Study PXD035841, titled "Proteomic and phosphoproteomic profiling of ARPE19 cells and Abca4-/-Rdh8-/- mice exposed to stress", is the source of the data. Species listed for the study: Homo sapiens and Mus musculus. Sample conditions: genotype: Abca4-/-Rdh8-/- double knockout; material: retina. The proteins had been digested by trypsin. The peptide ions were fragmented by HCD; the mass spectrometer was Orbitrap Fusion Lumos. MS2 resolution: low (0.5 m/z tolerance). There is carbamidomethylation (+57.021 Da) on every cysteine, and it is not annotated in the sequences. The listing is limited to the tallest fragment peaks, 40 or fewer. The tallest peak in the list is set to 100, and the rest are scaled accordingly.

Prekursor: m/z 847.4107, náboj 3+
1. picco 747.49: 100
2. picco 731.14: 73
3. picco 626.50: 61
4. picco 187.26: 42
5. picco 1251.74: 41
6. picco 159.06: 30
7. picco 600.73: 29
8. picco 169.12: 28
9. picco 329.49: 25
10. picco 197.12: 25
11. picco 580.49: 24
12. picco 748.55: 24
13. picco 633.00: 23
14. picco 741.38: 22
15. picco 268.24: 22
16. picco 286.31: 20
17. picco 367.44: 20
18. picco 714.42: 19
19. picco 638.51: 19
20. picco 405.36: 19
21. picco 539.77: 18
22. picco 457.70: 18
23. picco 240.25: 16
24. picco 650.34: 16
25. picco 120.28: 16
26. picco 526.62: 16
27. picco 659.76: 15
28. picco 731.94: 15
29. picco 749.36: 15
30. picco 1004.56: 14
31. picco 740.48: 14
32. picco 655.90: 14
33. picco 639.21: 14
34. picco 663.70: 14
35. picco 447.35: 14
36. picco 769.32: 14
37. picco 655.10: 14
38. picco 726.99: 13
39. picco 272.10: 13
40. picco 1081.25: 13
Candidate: QKEFFDVWPVLM(ox)GEAPAYSGPR
Match confidence: fairly high
Mods: oxidation on M12 | Calculated mass: 2539.2206 Da | Matched intensity: 39% | Backbone bonds with an ion: 7 of 21 | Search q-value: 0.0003 | Taxon: Mus musculus | Neutral mass: 2539.210 Da
What each peak is:
120.28 Imm-F
159.06 Imm-W
240.25 b2-NH3
272.10 y2
329.49 y3
633.00 y12^2
639.21 b10^2
650.34 y6
731.14 y14^2
747.49 y7
748.55 y7+i
769.32 b12^2
1004.56 y10